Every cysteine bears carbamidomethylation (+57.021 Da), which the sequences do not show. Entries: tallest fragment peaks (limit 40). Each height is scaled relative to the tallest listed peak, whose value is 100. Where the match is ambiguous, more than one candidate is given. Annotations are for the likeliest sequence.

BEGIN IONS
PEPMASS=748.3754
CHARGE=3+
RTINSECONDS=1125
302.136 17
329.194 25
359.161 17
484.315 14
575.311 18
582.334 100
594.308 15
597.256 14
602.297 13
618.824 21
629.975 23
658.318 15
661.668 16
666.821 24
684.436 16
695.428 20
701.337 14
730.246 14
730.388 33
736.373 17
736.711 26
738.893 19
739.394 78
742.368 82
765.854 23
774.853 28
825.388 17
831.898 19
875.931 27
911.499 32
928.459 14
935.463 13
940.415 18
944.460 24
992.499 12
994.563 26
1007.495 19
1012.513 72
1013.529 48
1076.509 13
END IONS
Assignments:
m/z 329.194: y3 +PGR
m/z 582.334: y6 +PGV
m/z 695.428: y7 +L
m/z 911.499: y9 +SE
m/z 575.311: y11²⁺ +HT
m/z 618.824: y12²⁺ +S
m/z 825.388: y16²⁺
m/z 875.931: y17²⁺ +T
m/z 944.460: y18²⁺ +H
m/z 629.975: y18³⁺
m/z 1007.495: b9
m/z 666.821: b12²⁺ +SHT
m/z 774.853: b14²⁺ +SE
m/z 935.463: y18-H2O²⁺
m/z 992.499: y19-NH3²⁺
m/z 1076.509: b10-H2O
m/z 658.318: b12-NH3²⁺
m/z 701.337: b13-H2O²⁺
m/z 765.854: b14-H2O²⁺
m/z 742.368: prec-H2O³⁺
Proposed peptides:
#1 ELIHTSNPDSHTSELPGVPGR, probability 0.90
Mods: none; Molecular formula: C95H151N29O34; Calculated mass: 2242.0978 Da; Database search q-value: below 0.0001; Protein: Sigma-54 dependent transcriptional regulator, Fis family (MXAN_4020, Q1D574); Position in protein: 108-128; Protein's organism: Myxococcus xanthus

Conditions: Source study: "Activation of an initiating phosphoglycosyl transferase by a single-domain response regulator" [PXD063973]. Species of origin: Myxococcus xanthus DK 1622. Experimental condition: strain: DK1622 background; material: cells. The protease used was trypsin. Acquisition: HCD on Orbitrap Exploris 480.